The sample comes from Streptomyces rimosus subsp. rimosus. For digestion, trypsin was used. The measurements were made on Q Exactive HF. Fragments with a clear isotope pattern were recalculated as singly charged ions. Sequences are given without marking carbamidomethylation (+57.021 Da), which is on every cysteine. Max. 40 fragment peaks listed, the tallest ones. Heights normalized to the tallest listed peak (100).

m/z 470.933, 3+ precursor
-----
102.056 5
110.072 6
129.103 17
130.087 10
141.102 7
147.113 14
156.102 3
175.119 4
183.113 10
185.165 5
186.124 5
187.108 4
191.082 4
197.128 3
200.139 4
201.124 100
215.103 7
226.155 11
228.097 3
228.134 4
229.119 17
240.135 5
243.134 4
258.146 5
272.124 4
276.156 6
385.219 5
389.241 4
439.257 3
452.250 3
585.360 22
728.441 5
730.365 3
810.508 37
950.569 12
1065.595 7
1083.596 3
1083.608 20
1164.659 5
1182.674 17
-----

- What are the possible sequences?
  DLVDGTPKPVLEK
Reliability: very high, 99%

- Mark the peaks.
  102.056,Imm-E
129.103,y1-18
130.087,y1-17
147.113,y1
187.108,int VD-28
197.128,int PV
201.124,a2
215.103,int VD
226.155,int PK
229.119,b2
243.134,int LE
258.146,y2-18
272.124,int VDG
276.156,y2
389.241,y3
439.257,int PVLE
585.360,y5
810.508,y7
950.569,y9-18
1065.595,y10-18
1083.608,y10
1164.659,y11-18
1182.674,y11